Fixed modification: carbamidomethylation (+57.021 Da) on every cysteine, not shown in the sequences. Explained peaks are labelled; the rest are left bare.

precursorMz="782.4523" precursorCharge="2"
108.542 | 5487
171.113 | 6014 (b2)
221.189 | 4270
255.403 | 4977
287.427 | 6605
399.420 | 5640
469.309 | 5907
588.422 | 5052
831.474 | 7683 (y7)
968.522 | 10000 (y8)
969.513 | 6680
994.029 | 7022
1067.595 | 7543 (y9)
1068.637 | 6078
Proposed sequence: GLLGGVVHTVQNTLR
Posterior probability: 90%
Also possible: -
Precursor error: +0.5 ppm | Matched intensity: 35% | Backbone bonds with an ion: 4 of 14 | Protein match: Perilipin-1 (Plin1, Q8CGN5) | Residues: 332-346 | Organism: Mus musculus | Neutral mass: 1562.890 Da | Order taken from the database: G1-L2, L3-V6, T9-R15

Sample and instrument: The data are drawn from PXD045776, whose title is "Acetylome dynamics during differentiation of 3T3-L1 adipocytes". Sample organism: Mus musculus. Sample details: strain: 3T3-L1; material: differentiating adipocyte cells; extract: acetyl-lysine peptide immunoaffinity enrichment. Peptides were produced with trypsin as the protease. Which instrument? Q Exactive HF.